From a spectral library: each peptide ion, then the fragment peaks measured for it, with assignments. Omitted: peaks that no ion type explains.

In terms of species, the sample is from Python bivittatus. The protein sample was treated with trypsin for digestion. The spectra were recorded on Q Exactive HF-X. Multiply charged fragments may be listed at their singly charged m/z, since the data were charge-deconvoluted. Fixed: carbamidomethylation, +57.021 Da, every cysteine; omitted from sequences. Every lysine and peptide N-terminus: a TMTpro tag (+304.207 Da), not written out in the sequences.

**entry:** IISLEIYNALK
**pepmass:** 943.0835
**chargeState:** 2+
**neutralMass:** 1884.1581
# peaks
305.214: 16 <cleaved tag>
390.304: 19 <a1>
418.299: 51 <b1>
451.320: 32 <y1>
531.383: 23 <b2>
564.404: 13 <y2>
618.415: 13 <b3>
635.441: 12 <y3>
713.488: 4 <b4-H2O>
731.500: 8 <b4>
749.484: 12 <y4>
860.541: 32 <b5>
912.547: 19 <y5>
973.625: 22 <b6>
1025.631: 9 <y6>
1136.689: 11 <b7>
1154.673: 7 <y7>
1250.731: 10 <b8>
1267.756: 4 <y8>
1321.769: 13 <b9>
1354.784: 16 <y9>
1434.853: 6 <b10>
1467.867: 19 <y10>
1885.157: 100 <p>
ID confidence: 0.99

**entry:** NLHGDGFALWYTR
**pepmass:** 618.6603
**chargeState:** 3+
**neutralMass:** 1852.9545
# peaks
110.072: 100 <imm(H)>
120.081: 9 <imm(F)>
136.076: 5 <imm(Y)>
159.092: 8 <imm(W)>
175.119: 12 <y1>
195.088: 3 <internal-HG>
259.140: 5 <y2-NH3>
276.166: 3 <y2>
305.215: 3 <cleaved tag>
310.115: 3 <internal-HGD>
419.257: 41 <b1>
422.203: 4 <y3-NH3>
439.229: 8 <y3>
504.347: 18 <a2>
532.342: 53 <b2>
608.283: 4 <y4-NH3>
625.309: 15 <y4>
641.405: 20 <a3>
669.400: 13 <b3>
726.421: 7 <b4>
738.394: 14 <y5>
809.431: 20 <y6>
841.448: 17 <b5>
898.470: 24 <b6>
956.500: 7 <y7>
1013.521: 34 <y8>
1017.544: 21 <a7>
1045.538: 9 <b7>
1116.575: 15 <b8>
1128.547: 13 <y9>
1185.569: 52 <y10>
1229.660: 4 <b9>
1322.627: 13 <y11>
1853.961: 5 <p>
ID confidence: 0.99